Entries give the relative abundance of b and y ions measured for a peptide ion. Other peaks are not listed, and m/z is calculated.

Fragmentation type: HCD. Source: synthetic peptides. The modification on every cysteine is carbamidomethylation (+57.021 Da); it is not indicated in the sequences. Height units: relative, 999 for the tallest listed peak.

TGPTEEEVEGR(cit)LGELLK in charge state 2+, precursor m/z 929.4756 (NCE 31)
147.1128	330	y1
159.0764	60	b2
256.1292	270	b3
260.1969	400	y2
357.1768	200	b4
373.2809	400	y3
486.2195	340	b5
502.3235	180	y4
559.3450	899	y5
615.2620	250	b6
650.3068	10	b12^2
672.4291	999	y6
743.3388	30	b14^2
744.3046	340	b7
843.3730	310	b8
850.4411	410	y15^2
878.9518	40	y16^2
886.5356	719	y8
972.4156	110	b9
1015.5782	769	y9
1029.4371	50	b10
1114.6466	509	y10
1186.5222	40	b11
1243.6892	370	y11
1299.6063	20	b12
1372.7318	360	y12
1501.7744	150	y13
1602.8221	50	y14

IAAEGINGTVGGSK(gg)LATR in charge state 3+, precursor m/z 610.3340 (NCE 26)
175.1190	120	y1
185.1284	539	b2
256.1656	140	b3
347.2037	80	y3
385.2082	100	b4
395.2325	50	y6^2
442.2296	100	b5
452.2540	110	y8^2
460.2878	70	y4
501.7882	60	y9^2
580.8228	80	y11^2
637.8442	380	y12^2
694.3862	140	y13^2
722.8970	649	y14^2
787.4183	370	y15^2
822.9368	999	y16^2
846.4792	160	y7
858.4554	450	y17^2
903.5007	529	y8
1002.5691	150	y9
1103.6167	50	y10
1160.6382	80	y11
1274.6812	160	y12

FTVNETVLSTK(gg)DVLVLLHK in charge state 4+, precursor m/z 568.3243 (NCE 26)
147.1128	110	y1
249.1234	579	b2
284.1717	130	y2
305.2078	110	y5^2
361.7498	40	y6^2
397.2558	170	y3
456.2733	70	y11^3
462.2347	80	b4
493.9680	210	y12^3
510.3398	480	y4
589.8664	80	y9^2
591.2773	140	b5
609.4083	589	y5
640.3903	210	y10^2
641.7018	110	y16^3
674.7246	190	y17^3
683.9062	969	y11^2
692.3250	220	b6
708.7281	420	b18^3
722.4923	220	y6
725.3646	150	b12^2
740.4483	999	y12^2
789.9825	280	y13^2
791.3934	170	b7
840.5063	210	y14^2
905.0276	130	y15^2
936.5877	110	y8
962.0491	150	y16^2

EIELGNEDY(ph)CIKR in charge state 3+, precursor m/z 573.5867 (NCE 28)
175.1190	100	y1
243.1339	260	b2
303.2139	30	y2
372.1765	90	b3
410.1828	20	y5^2
467.6963	50	y6^2
532.2175	60	y7^2
576.3286	20	y4
589.2390	160	y8^2
617.7498	999	y9^2
674.2917	370	y10^2
738.8130	110	y11^2
819.3583	120	y5
934.3853	90	y6
1063.4279	20	y7

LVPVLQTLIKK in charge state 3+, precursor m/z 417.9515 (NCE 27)
147.1128	80	y1
213.1598	210	b2
275.2078	80	y2
310.2125	50	b3
388.2918	80	y3
422.2867	80	y7^2
471.8210	70	y8^2
501.3759	40	y4
520.3474	999	y9^2
602.4236	70	y5
730.4822	80	y6
843.5662	290	y7
942.6346	70	y8

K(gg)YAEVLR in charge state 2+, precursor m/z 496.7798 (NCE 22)
175.1190	150	y1
288.2030	140	y2
387.2714	140	y3
406.2085	320	b2
477.2456	120	b3
516.3140	220	y4
587.3511	999	y5
606.2882	60	b4
705.3566	110	b5
750.4145	280	y6
818.4407	110	b6

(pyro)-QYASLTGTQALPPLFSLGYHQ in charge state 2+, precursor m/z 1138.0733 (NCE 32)
275.1026	20	b2
284.1353	100	y2
346.1397	70	b3
433.1718	140	b4
447.1987	20	y3
504.2201	90	y4
546.2559	100	b5
579.8007	20	y10^2
617.3042	60	y5
647.3035	230	b6
704.3250	120	b7
805.3727	50	b8
851.4046	60	y7
933.4312	10	b9
964.4887	40	y8
1004.4683	220	b10
1061.5415	60	y9
1158.5942	999	y10
1271.6783	70	y11
1342.7155	40	y12
1628.8431	20	y15
1729.8907	10	y16

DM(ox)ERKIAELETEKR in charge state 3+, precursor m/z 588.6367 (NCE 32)
175.1190	589	y1
263.0696	100	b2
267.1557	100	y4^2
303.2139	699	y2
331.6770	60	y5^2
338.6578	30	b5^2
388.2191	290	y6^2
395.1998	170	b6^2
430.7184	130	b7^2
432.2565	170	y3
452.7404	80	y7^2
488.2589	130	y8^2
495.2397	170	b8^2
533.3042	859	y4
544.8010	50	y9^2
548.2133	40	b4
551.7817	160	b9^2
616.3030	100	b10^2
662.3468	999	y5
666.8268	40	b11^2
676.3083	250	b5
686.8990	60	y11^2
731.3481	80	b12^2
751.4203	110	y12^2
775.4308	549	y6
789.3923	110	b6
795.3956	40	b13^2
860.4294	70	b7
904.4734	260	y7
975.5106	270	y8
989.4720	110	b8
1102.5562	20	b9

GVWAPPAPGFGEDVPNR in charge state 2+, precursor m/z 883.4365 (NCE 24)
343.1765	150	b3
386.2146	50	y3
414.2136	130	b4
485.2831	30	y4
511.2664	30	b5
628.3069	10	y12^2
676.8333	999	y13^2
679.3562	20	b7
712.3519	70	y14^2
805.3915	20	y15^2
1087.5167	80	y10
1158.5538	20	y11
1255.6066	80	y12
1352.6593	400	y13
1423.6964	10	y14

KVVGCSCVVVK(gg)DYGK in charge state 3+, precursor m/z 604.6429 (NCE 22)
147.1128	90	y1
204.1343	90	y2
327.2391	90	b3
362.6848	50	y5^2
367.1976	250	y3
396.1806	160	b7^2
412.2191	390	y6^2
445.7148	240	b8^2
461.7533	330	y7^2
482.2245	210	y4
495.2490	280	b9^2
511.2875	50	y8^2
544.2912	70	b5
544.7832	100	b10^2
631.3232	60	b6
665.8521	70	b11^2
723.3656	190	b12^2
724.3624	789	y5
743.3448	110	y12^2
791.3539	440	b7
792.8791	639	y13^2
823.4308	999	y6
833.4080	60	b14^2
842.4133	260	y14^2
890.4222	719	b8
922.4993	729	y7
989.4907	340	b9
1021.5677	140	y8
1088.5591	110	b10